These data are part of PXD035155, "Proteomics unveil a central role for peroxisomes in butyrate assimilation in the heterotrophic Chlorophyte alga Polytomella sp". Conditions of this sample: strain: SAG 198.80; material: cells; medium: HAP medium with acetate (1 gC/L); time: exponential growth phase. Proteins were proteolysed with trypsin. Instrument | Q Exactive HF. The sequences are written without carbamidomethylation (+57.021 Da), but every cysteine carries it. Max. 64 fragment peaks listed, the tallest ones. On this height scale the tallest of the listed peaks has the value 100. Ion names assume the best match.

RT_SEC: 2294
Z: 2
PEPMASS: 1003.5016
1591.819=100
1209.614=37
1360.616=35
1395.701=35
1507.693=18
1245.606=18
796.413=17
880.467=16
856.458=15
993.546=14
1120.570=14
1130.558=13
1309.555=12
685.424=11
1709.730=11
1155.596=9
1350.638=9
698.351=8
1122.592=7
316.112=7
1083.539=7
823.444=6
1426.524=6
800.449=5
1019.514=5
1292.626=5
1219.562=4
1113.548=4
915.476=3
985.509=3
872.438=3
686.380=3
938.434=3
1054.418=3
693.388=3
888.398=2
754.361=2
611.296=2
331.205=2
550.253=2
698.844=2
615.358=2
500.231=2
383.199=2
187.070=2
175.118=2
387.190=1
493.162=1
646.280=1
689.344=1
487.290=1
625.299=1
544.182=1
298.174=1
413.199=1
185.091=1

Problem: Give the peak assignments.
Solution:
175.118,y1
487.290,y5
615.358,y6
686.380,y7
823.444,y8
880.467,y9
993.546,y10
1122.592,y11
1209.614,y12
1395.701,y13
698.351,y13++
1591.819,y15
796.413,y15++
187.070,b2
316.112,b3
611.296,b6
689.344,y13-H2O++

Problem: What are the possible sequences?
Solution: ADEVPVWSELGHAQLAAGR - 0.99

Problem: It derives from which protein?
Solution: Clathrin heavy chain (PPAR00522_LOCUS12783, A0A7S0V4E8, Polytomella parva), residues 1108 to 1126.